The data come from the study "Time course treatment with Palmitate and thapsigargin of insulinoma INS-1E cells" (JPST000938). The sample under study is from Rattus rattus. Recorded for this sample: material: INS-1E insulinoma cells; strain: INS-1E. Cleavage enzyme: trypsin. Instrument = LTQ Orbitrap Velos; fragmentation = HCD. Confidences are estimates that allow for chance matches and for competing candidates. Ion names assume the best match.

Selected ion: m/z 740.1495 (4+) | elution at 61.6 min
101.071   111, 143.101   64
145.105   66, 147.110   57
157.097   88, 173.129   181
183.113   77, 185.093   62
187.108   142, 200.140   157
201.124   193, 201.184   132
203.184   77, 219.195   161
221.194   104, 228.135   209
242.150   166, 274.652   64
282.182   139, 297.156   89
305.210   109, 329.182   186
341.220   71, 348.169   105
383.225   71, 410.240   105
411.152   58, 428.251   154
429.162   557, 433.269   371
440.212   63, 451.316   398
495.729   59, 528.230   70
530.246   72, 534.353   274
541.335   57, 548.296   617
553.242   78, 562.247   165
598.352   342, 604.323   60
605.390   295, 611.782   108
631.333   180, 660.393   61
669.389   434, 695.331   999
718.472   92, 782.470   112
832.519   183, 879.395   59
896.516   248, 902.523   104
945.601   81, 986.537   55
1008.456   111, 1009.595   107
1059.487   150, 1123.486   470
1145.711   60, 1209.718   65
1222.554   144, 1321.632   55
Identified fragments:
imm(Q)	101.071
int(PS-CO)	157.097
int(SL-CO)	173.129
int(SL-H2O)	183.113
int(PS)	185.093
int(VS)	187.108
int(QV-CO)	200.140
int(SL)	201.124
int(QV)	228.135
int(LQ)	242.150
intact tag	305.210
int(SLQ)	329.182
int(LQV)	341.220
y4-NH3^2+	383.225
int(VSLQ)	428.251
int(PSED)	429.162
b1	433.269
y1	451.316
int(PSEDV)	528.230
y2-CH4SO	534.353
b2	548.296
y2	598.352
y3-CH4SO	605.390
b3-CH4SO	631.333
y3	669.389
b3	695.331
y4-CH4SO	718.472
y4	782.470
y5-CH4SO	832.519
y5	896.516
y6-CH4SO	945.601
prec^3+	986.537
b6	1008.456
y6	1009.595
b7-CH4SO	1059.487
b7	1123.486
y8-CH4SO	1145.711
y8	1209.718
b8	1222.554
b9	1321.632
Proposed sequence: [+304.2054]-QDM[+15.9949]PSEDVVSLQVSLINLAM[+15.9949]K[+304.2054]
P(correct): 0.99
PTMs: an iTRAQ 8-plex tag on the N-terminus, oxidation on M3, oxidation on M20 and an iTRAQ 8-plex tag on K21; Elemental formula: C113[13C]14H217N31[15N]2O42S2; Matched intensity: 80%; Cleavages seen: 14 of 20; Protein: Vacuolar protein sorting-associated protein 35 (Vps35, A0A8I6AI89); Precursor neutral mass: 2956.569 Da